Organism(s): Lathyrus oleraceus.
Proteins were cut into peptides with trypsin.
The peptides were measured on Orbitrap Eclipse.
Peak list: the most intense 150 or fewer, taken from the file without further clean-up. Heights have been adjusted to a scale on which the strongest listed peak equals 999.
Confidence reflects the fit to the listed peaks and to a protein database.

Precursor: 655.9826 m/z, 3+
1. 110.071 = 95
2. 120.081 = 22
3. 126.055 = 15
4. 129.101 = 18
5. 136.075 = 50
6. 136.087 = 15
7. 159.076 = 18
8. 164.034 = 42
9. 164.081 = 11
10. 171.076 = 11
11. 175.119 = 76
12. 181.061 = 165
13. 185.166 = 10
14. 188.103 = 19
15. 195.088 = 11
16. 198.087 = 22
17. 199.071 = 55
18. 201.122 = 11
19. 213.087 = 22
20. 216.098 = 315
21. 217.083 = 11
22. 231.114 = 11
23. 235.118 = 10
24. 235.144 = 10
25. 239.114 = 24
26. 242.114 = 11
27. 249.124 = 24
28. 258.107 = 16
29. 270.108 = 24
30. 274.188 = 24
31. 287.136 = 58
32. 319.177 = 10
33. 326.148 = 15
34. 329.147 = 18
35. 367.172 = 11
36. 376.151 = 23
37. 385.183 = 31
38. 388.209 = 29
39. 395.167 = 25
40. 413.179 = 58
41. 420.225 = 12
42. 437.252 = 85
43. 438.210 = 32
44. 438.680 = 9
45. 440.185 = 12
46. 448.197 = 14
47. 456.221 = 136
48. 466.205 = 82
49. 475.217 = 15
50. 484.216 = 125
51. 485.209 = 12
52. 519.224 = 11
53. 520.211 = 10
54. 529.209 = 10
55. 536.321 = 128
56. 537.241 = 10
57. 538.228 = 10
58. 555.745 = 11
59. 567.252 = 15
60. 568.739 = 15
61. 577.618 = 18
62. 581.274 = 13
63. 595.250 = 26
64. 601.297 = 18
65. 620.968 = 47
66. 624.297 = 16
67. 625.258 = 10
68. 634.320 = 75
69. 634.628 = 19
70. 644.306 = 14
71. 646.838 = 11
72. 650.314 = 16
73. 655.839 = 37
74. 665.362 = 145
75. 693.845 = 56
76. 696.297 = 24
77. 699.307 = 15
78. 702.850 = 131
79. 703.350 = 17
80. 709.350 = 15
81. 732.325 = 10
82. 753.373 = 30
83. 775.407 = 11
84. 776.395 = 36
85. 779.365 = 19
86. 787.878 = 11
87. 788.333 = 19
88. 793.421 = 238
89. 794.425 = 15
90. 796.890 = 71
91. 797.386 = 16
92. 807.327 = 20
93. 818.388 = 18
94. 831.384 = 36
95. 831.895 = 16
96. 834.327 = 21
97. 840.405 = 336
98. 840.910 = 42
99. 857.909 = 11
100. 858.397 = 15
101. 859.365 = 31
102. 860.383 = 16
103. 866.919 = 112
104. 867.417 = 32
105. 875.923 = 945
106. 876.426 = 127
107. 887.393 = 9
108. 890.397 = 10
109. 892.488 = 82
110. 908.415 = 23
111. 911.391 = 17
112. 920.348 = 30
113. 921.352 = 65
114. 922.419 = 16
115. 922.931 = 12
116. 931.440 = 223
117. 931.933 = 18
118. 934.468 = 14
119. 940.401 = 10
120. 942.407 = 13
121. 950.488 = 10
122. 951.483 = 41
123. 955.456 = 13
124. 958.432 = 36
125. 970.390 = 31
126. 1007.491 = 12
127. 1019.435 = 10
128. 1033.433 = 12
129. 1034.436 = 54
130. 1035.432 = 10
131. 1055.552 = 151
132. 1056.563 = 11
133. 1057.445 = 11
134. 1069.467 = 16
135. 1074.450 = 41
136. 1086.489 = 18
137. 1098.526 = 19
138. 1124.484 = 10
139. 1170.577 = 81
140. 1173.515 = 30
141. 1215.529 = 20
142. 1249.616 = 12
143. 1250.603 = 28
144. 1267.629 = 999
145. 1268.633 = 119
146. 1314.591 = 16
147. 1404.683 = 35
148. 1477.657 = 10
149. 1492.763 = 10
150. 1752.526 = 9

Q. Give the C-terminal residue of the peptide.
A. R, arginine.

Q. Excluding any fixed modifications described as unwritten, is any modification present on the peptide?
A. No reportable modification.

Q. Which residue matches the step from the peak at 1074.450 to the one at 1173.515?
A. A gap of 99.065 fits valine (V), residue mass 99.068.

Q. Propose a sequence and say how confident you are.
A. SQASSTHPDYVQEVYVR
Confidence: 0.99
Other candidates: n/a

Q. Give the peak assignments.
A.
- y10+, 1267.629
- y15++, 875.923
- y14++, 840.405
- b2+, 216.098
- y6+, 793.421
- y16-NH3++, 931.440
- y8+, 1055.552
- y5+, 665.362
- y11++, 702.850
- y4+, 536.321
- y15++ 13C, 876.426
- y10+ 13C, 1268.633
- y15-H2O++, 866.919
- imm(H), 110.071
- y3+, 437.252
- y7+, 892.488
- y9+, 1170.577
- y1+, 175.119
- y10++, 634.320
- y13++, 796.890
- b3+, 287.136
- SSTH internal, 413.179
- y11-H2O++, 693.845
- b2-NH3+, 199.071
- imm(Y), 136.075
- y14++ 13C, 840.910
- b10+, 1074.450
- y6-NH3+, 776.395
- y11+, 1404.683
- y15-H2O++ 13C, 867.417
- b11+, 1173.515
- y12++, 753.373
- y6-H2O++, 388.209
- y10-NH3+, 1250.603
- y2+, 274.188
- b3-NH3+, 270.108
- TH internal, 239.114
- PDY internal, 376.151
- b2-H2O+, 198.087
- PD internal, 213.087
- a2+, 188.103
- AS internal, 159.076
- b9+, 911.391
- y11++ 13C, 703.350
- QE internal, 258.107
- y13++ 13C, 797.386
- PDYV internal, 475.217
- y6+ 13C, 794.425
- STH internal, 326.148
- b7+, 699.307
- y10-H2O+, 1249.616
- y3-NH3+, 420.225
- y13-H2O++, 787.878
- y8+ 13C, 1056.563
- y6-H2O+, 775.407
- HP internal, 235.118
- PDYVQE internal, 732.325

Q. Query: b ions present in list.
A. b2, b3, b7, b9, b10 and b11.